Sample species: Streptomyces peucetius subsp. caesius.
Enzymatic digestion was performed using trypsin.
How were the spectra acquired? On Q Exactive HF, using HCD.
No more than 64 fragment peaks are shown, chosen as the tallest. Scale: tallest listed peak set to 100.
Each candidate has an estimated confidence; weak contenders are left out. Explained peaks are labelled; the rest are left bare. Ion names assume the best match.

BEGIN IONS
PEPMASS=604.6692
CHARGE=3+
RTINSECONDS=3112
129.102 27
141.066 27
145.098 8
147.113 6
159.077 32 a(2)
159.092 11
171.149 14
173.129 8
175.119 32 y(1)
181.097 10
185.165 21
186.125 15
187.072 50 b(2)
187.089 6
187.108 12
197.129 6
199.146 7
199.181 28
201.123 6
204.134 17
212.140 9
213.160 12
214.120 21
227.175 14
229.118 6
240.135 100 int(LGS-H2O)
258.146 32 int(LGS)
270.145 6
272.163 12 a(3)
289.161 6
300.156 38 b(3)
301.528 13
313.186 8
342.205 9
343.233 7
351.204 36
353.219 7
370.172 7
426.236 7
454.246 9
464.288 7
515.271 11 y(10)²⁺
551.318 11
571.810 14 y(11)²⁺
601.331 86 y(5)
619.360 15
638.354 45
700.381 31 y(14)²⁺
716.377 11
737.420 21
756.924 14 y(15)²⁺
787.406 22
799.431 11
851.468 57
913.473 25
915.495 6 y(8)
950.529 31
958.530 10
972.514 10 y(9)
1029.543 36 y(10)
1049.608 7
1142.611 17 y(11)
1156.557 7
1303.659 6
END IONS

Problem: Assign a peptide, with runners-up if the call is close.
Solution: {"GELLGSLLGGKADPVTER": "very high"}

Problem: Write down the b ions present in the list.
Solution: b2 and b3.

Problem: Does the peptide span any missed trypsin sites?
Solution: 1 found, after K11.

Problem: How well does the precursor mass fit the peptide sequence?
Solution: +3.8 ppm, based on a calculated m/z of 604.6669.

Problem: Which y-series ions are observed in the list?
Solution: y1, y5, y8, y9, y10, y11, y14 and y15.